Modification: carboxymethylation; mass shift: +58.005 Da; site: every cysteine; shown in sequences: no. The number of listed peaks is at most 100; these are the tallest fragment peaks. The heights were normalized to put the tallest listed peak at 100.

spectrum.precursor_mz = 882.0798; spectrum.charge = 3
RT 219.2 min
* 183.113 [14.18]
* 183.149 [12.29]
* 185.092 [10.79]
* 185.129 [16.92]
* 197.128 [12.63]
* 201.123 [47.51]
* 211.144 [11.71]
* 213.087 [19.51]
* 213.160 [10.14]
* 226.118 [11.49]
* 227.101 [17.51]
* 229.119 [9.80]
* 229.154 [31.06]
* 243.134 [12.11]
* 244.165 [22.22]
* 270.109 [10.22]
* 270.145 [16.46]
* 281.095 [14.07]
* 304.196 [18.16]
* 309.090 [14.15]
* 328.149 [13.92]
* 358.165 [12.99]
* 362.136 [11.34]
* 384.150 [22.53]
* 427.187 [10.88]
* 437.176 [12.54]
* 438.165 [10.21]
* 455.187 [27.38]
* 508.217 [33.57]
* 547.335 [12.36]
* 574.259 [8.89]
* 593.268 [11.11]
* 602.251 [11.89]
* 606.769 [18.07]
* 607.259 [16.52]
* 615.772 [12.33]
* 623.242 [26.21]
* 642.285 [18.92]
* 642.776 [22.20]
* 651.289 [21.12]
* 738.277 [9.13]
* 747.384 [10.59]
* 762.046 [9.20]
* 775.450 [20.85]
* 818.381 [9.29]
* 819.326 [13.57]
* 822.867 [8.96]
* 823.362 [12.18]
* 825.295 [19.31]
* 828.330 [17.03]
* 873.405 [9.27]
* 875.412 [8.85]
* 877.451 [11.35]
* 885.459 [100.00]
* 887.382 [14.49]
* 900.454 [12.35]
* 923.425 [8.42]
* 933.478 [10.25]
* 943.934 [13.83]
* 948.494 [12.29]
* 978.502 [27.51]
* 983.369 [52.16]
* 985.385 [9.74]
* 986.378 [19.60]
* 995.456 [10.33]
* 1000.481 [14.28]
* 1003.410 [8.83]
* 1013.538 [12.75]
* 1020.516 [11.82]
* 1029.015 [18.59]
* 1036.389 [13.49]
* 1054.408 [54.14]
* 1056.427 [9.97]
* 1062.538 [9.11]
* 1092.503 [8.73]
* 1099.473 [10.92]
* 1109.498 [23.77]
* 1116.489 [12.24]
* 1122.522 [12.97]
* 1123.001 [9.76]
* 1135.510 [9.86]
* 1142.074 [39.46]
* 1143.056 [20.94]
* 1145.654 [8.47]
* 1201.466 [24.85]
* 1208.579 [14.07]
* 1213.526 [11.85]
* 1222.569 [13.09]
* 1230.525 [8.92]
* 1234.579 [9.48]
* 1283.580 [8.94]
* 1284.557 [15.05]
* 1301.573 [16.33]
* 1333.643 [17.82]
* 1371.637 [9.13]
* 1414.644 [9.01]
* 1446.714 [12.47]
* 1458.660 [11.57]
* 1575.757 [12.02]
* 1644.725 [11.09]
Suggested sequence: VTSLDELLEGESYVCASNEPFRK
Estimated probability: 90%
Chemical formula: C114H178N28O42S
Calculated mass: 2643.2374 Da
Error: -7.5 ppm
Measured neutral mass: 2643.218 Da
Peak assignments:
547.335	y4
877.451	y7 +SNE
948.494	y8 +A
1109.498	y9 +C
1208.579	y10 +V
1371.637	y11 +Y
1458.660	y12 +S
1644.725	y14 +GE
822.867	y14(2+)
887.382	y15(2+) +E
943.934	y16(2+) +L
1000.481	y17(2+) +L
1122.522	y19(2+) +DE
1222.569	y21(2+) +SL
201.123	b2 +VT
183.113	b2-18
270.145	b3-18
823.362	y14(2+) isotope

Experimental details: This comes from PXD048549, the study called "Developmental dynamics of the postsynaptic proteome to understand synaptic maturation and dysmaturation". The study's record names Callithrix jacchus and Mus musculus. Recorded for this sample: health: normal; time: adult; extract: postsynaptic density fraction. The digesting enzyme was trypsin. Spectra were acquired by HCD fragmentation; the instrument was Q Exactive HF-X.